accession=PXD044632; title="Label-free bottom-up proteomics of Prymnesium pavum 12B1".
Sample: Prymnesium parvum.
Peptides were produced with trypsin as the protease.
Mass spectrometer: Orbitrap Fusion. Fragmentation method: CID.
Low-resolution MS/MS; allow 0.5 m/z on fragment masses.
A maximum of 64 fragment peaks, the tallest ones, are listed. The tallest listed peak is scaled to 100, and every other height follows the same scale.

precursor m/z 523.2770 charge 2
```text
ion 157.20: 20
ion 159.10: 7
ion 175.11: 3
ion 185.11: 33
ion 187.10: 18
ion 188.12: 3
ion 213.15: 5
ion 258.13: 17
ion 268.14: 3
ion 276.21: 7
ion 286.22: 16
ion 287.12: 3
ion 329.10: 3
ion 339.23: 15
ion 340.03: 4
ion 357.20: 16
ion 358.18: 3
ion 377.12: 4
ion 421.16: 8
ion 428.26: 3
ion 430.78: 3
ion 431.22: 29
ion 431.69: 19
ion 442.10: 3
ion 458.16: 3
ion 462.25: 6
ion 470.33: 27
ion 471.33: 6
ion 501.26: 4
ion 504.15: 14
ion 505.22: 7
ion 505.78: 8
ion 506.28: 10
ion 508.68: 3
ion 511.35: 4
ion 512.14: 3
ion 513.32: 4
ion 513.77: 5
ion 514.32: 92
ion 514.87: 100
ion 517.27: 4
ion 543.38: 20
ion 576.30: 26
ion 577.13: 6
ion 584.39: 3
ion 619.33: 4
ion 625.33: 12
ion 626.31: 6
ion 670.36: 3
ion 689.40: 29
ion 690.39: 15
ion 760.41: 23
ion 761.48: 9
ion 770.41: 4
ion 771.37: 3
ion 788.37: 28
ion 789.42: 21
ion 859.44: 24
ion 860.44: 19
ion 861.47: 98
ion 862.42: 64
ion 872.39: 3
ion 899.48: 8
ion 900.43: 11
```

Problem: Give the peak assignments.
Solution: {"y2": 276.21, "y4": 462.25, "y5": 576.30, "y6": 689.40, "y7": 760.41, "y8": 861.47, "y8(2+)": 431.22, "b2": 185.11, "b3": 286.22, "b4": 357.20, "b5": 470.33, "b6": 584.39, "b8": 770.41, "b9": 899.48, "b3-H2O": 268.14, "b4-H2O": 339.23, "a2": 157.20, "a3 or y2-H2O": 258.13, "parent-H2O(2+)": 514.32, "b4 13C": 358.18, "b5 13C": 471.33, "y5 13C": 577.13, "y6 13C": 690.39, "y7 13C": 761.48, "y8 13C": 862.42}

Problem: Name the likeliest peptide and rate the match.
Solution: {"AITALNDAEK": 0.99}

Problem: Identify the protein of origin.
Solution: 2-oxoisovalerate dehydrogenase subunit alpha (AB1Y20_008625, A0AB34IS27), residues 381 to 390.

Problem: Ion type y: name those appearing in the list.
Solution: y2, y4, y5, y6, y7 and y8.

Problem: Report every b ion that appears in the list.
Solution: b2, b3, b4, b5, b6, b8 and b9.

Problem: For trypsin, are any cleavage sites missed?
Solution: The peptide contains none.